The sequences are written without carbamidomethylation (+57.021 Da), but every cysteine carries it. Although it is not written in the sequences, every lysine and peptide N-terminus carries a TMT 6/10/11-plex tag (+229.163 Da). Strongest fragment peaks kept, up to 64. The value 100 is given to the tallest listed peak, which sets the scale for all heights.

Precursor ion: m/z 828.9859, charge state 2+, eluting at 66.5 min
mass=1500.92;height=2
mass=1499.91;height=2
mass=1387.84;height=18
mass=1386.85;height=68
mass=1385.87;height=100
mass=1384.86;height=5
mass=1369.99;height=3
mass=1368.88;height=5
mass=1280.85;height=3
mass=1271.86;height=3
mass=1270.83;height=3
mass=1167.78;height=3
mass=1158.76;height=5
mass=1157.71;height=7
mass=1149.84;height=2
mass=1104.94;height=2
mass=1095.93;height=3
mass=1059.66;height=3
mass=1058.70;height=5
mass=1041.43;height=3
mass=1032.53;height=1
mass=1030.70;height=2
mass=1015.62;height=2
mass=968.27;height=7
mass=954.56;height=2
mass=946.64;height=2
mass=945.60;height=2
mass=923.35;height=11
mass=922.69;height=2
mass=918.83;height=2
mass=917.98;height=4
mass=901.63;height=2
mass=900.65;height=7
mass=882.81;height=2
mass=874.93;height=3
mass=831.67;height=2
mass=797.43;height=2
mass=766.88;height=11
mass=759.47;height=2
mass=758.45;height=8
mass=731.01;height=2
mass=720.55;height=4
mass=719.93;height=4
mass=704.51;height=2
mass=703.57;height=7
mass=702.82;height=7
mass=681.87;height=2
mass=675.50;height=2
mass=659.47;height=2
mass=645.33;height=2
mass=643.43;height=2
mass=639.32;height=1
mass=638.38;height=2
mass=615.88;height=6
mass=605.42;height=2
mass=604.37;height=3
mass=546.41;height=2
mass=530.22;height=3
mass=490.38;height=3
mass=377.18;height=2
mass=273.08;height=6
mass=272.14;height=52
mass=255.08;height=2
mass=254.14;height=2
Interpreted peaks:
- 272.14: y2
- 1167.78: y10
- 1280.85: y11
- 377.18: b1
- 490.38: b2
- 604.37: b3
- 703.57: b4
- 945.60: b6
- 1058.70: b7
- 1157.71: b8
- 1270.83: b9
- 1385.87: b10
- 254.14: y2-H2O
- 1368.88: b10-NH3
- 675.50: a4
- 605.42: b3 iso1
- 704.51: b4 iso1
- 1059.66: b7 iso1
- 1158.76: b8 iso1
- 1271.86: b9 iso1
- 1369.99: b10-NH3 iso1
- 1386.85: b10 iso1
Potential peptides:
- FINVQNLVLDPR | 99%
Calculated monoisotopic mass: 1655.9562 Da
Precursor error: +0.6 ppm
Intensity explained: 64%
Bonds covered: 9 of 11
Protein's organism: Pelagomonas calceolata
Neutral mass: 1655.957 Da

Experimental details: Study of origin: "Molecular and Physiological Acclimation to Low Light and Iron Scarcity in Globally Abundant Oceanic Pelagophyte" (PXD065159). Taxon: Pelagomonas calceolata. Sample conditions: strain: CCMP1756; material: cells; medium: Aquil synthetic seawater; mixed conditions: iron replete, deplete and resupply at high and low light, day and night, plus pooled reference; fraction: 9. Digest: trypsin. MS/MS on LTQ Orbitrap Velos, fragmentation by CID. MS2 resolution: low (0.5 m/z tolerance).